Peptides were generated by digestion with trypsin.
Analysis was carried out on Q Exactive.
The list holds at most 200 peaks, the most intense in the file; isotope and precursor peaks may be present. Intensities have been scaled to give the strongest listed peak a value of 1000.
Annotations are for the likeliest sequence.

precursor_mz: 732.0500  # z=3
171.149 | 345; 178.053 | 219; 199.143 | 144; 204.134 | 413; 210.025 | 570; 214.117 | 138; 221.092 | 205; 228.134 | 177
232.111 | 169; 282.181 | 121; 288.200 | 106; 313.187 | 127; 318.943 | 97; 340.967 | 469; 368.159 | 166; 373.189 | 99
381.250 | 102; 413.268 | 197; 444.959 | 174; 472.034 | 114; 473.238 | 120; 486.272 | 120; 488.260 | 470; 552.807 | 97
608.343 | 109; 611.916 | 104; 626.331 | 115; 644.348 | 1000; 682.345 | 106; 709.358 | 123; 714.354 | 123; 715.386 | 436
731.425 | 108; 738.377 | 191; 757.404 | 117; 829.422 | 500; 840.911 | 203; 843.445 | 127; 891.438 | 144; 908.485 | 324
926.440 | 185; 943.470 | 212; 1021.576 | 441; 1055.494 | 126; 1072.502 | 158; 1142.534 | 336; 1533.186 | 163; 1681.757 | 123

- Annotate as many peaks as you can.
  204.134 = y2 | 221.092 = b2 | 228.134 = AGV internal | 368.159 = b3 | 488.260 = y4 | 552.807 = b10-H2O++ | 626.331 = b11++ | 644.348 = y6 | 715.386 = y7 | 738.377 = b6 | 829.422 = y8 | 908.485 = b8 | 926.440 = y9-NH3 | 943.470 = y9 | 1021.576 = b9 | 1055.494 = y10-NH3 | 1072.502 = y10

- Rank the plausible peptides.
  * YGFLKELGLTENNAGVFHGK, very high, 99%

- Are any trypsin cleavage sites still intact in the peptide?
  1 skipped, after K5.